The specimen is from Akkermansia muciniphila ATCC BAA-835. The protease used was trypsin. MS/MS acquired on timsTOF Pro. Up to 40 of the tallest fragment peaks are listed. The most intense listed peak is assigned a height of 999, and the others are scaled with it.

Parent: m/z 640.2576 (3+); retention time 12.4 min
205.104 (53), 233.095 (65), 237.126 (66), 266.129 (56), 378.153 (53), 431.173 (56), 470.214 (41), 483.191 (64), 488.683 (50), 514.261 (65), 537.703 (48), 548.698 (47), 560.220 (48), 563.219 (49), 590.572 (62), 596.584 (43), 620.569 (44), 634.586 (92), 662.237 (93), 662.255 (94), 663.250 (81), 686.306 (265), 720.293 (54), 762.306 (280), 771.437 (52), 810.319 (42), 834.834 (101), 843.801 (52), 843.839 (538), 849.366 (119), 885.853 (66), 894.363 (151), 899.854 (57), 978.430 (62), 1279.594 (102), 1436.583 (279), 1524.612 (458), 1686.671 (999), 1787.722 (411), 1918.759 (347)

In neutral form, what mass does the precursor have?
M = (m/z − 1.00728) × 3 = 1917.751 Da.

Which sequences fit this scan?
MTYSLDDDEYGDHTEK
Reliability: almost certain

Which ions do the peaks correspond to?
a2 at 205.104, b2 at 233.095, b3-18 at 378.153, b4 at 483.191, y4 at 514.261, precursor-17(3+) at 634.586, y11(2+) at 662.255, y6 at 686.306, y13(2+) at 762.306, y14-18(2+) at 834.834, y14(2+) at 843.839, y7 at 849.366, y15-17(2+) at 885.853, y15(2+) at 894.363, y12 at 1436.583, y14 at 1686.671, y15 at 1787.722, precursor at 1918.759